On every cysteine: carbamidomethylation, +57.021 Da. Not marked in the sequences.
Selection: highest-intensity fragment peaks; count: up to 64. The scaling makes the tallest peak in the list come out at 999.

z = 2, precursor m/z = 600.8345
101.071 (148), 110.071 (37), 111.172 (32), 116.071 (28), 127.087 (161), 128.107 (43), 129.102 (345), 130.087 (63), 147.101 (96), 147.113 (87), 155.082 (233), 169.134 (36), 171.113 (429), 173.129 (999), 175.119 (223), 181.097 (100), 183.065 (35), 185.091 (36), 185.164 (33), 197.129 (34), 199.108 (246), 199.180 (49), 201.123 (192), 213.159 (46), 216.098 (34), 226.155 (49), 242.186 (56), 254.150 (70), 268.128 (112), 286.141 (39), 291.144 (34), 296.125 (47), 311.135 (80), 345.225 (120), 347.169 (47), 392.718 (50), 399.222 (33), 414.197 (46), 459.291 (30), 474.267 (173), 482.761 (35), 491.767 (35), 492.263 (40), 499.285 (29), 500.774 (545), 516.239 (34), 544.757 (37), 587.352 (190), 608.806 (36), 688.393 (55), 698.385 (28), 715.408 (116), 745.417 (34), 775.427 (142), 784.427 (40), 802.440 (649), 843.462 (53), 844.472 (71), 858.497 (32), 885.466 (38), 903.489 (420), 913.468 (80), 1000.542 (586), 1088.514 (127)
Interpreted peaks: 175.119 [y1 +R]; 345.225 [y3 +AV]; 474.267 [y4 +E]; 587.352 [y5 +L]; 715.408 [y6 +Q]; 802.440 [y7 +S]; 903.489 [y8 +T]; 1000.542 [y9 +P]; 500.774 [y9(2+)]; 201.123 [b2 +TV]; 399.222 [b4 +PT]; 698.385 [y6-NH3]; 784.427 [y7-H2O]; 392.718 [y7-H2O(2+)]; 491.767 [y9-H2O(2+)]; 492.263 [y9-NH3(2+)]; 173.129 [a2]; 169.134 [VP-CO internal]; 171.113 [AV internal]; 181.097 [PT-H2O internal]; 197.129 [VP internal]; 199.108 [PT internal]; 216.098 [SQ internal]; 268.128 [PTS-H2O internal]; 286.141 [PTS internal]; 414.197 [PTSQ internal]; 101.071 [immonium Q]
Suggested sequence: TVPTSQLEAVR 99%
Precursor error: +2.9 ppm; Matched intensity: 69%; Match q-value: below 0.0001; Species: Chlamydomonas reinhardtii; Neutral mass: 1199.654 Da

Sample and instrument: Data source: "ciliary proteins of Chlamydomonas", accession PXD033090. The origin of the sample is Chlamydomonas reinhardtii. The sample: strain: 21gr (CC-1690, mt+); genotype: wild type; material: cilia. For digestion, trypsin was used. The peptide ions were fragmented by HCD; the mass spectrometer was Q Exactive HF.